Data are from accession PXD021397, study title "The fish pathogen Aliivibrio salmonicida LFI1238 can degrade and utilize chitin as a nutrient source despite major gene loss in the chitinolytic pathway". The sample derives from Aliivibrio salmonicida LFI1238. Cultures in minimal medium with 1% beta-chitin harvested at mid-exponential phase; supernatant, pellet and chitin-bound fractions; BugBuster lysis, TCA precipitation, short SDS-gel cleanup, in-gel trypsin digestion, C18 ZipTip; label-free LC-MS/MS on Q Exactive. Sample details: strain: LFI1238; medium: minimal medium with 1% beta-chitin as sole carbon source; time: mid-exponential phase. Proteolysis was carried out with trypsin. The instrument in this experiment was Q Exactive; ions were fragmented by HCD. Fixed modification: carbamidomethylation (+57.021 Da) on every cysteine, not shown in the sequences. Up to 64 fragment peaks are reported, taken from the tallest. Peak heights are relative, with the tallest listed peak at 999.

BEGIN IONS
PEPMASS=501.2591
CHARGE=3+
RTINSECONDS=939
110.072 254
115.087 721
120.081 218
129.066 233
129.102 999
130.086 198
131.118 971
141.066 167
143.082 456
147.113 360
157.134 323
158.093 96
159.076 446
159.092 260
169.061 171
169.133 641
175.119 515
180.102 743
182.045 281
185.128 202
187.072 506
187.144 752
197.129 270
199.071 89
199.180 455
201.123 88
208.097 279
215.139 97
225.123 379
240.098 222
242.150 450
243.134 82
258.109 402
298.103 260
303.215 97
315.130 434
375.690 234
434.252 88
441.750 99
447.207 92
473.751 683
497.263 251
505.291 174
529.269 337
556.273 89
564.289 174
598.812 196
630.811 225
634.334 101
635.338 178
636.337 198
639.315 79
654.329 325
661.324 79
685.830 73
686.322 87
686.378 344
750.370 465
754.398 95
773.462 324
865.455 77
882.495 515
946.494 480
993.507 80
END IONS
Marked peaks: 147.113 [y1] | 303.215 [y2] | 564.289 [y4] | 750.370 [y5] | 375.690 [y5^2] | 946.494 [y7] | 473.751 [y7^2] | 630.811 [y10^2] | 242.150 [b2] | 556.273 [b5] | 129.102 [y1-H2O] | 130.086 [y1-NH3] | 686.378 [y5-CH4SO] | 882.495 [y7-CH4SO] | 441.750 [y7-CH4SO^2] | 529.269 [y8-NH3^2] | 598.812 [y10-CH4SO^2] | 685.830 [y11-H2O^2] | 686.322 [y11-NH3^2] | 225.123 [b2-NH3] | 315.130 [int. QGE] | 159.092 [imm(W)]
ID: LQGEQPVWM[Oxidation]NRK
Confidence: 99%
Next best: -
Molecular formula: C65H104N20O19S | Precursor error: +3.2 ppm | Bond coverage: 6 of 11 | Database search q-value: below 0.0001 | From protein: Lipoprotein, may be involved in cell division (VSAL_II0640, B6ERR0) | Position in protein: 117-128 | Species: Aliivibrio salmonicida